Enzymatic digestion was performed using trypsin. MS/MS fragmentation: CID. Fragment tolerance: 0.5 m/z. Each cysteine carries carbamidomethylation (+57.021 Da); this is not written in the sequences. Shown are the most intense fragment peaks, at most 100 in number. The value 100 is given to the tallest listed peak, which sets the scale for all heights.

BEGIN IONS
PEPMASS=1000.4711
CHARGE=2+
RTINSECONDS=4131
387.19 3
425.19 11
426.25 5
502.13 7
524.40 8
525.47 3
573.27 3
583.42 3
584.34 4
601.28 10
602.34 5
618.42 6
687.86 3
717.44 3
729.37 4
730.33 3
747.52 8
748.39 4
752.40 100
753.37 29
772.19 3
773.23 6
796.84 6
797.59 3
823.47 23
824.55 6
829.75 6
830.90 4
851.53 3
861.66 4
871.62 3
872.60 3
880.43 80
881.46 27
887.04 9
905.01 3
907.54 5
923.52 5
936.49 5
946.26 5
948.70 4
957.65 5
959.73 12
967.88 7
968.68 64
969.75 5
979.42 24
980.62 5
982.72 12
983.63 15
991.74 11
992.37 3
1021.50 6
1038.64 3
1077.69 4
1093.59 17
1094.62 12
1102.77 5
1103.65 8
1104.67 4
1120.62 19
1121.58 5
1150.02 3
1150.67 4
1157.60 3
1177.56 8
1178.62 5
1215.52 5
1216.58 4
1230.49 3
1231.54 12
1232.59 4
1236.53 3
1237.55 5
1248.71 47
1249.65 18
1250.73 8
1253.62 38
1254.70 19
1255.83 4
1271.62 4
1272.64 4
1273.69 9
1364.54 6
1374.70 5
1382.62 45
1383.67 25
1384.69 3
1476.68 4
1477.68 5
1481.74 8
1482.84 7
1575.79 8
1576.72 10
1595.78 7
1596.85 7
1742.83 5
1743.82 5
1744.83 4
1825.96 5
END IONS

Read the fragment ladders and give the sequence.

The precursor sits at m/z 1000.4711 with charge 2+, so the neutral mass is 1998.928 Da.

Stepping through the y ions from the C-terminus, beginning from water plus a proton (19.018):
y(n) 425.19: +406.17 = residues not identified by this step
y(n) 524.40: +99.21 = V
y(n) 752.40: +228.00 = a gap consistent with D + L/I, or E + V, or M + P, or N + N
y(n) 823.47: +71.07 = A
y(n) 880.43: +56.96 = G
y(n) 979.42: +98.99 = V
y(n) 1093.59: +114.17 = N
y(n) 1253.62: +160.03 = C(+57.02)
y(n) 1382.62: +129.00 = E
y(n) 1481.74: +99.12 = V
y(n) 1595.78: +114.04 = N
y(n) 1742.83: +147.05 = F
Subtract the last y ion from the whole peptide (MH+): 257.10 = a gap consistent with A + W, or C(+57.02) + P, or E + K/Q, or R + T

Here is the b series, read from the N-terminus and starting from a proton (1.007):
b(n) 618.42: +617.41 = residues not identified by this step
b(n) 747.52: +129.10 = E
b(n) 907.54: +160.02 = C(+57.02)
b(n) 1021.50: +113.96 = N
b(n) 1120.62: +99.12 = V
b(n) 1177.56: +56.94 = G
b(n) 1248.71: +71.15 = A
b(n) 1476.68: +227.97 = a gap consistent with D + L/I, or E + V, or M + P, or N + N
b(n) 1575.79: +99.11 = V
b(n) 1825.96: +250.17 = a gap consistent with H + L/I, or S + Y
The gap from the last b ion to the whole peptide (MH+, less water) is 155.96, which corresponds to R

Combined: <257.10>FNVECNVGA<227.97>V<250.17>R. These steps give only the mass of each gap.

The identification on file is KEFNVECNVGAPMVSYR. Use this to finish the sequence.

- KE: calculated 257.138, observed 257.10
- PM: calculated 228.093, observed 227.97
- SY: calculated 250.095, observed 250.17
Whole peptide: calculated 1998.929 Da, measured 1998.928.

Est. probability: 99%
Peak identities:
b(3)-H2O+	387.19
y(3)+	425.19
y(4)+	524.40
y(4)+ isotope	525.47
b(5)-NH3+	601.28
b(5)-NH3+ isotope	602.34
b(5)+	618.42
b(6)-H2O+	729.37
b(6)+	747.52
b(6)+ isotope	748.39
y(6)+	752.40
y(6)+ isotope	753.37
y(7)+	823.47
y(7)+ isotope	824.55
y(8)+	880.43
y(8)+ isotope	881.46
b(7)+	907.54
y(16)++	936.49
y(9)+	979.42
precursor-H2O++	991.74
b(8)+	1021.50
y(10)+	1093.59
y(10)+ isotope	1094.62
b(9)+	1120.62
b(9)+ isotope	1121.58
b(10)+	1177.56
b(10)+ isotope	1178.62
b(11)-H2O+	1230.49
b(11)-NH3+	1231.54
b(11)-NH3+ isotope	1232.59
y(11)-NH3+	1236.53
b(11)+	1248.71
b(11)+ isotope	1249.65
y(11)+	1253.62
y(11)+ isotope	1254.70
y(12)-H2O+	1364.54
y(12)+	1382.62
y(12)+ isotope	1383.67
b(13)+	1476.68
y(13)+	1481.74
y(13)+ isotope	1482.84
b(14)+	1575.79
b(14)+ isotope	1576.72
y(14)+	1595.78
y(14)+ isotope	1596.85
y(15)+	1742.83
y(15)+ isotope	1743.82
b(16)+	1825.96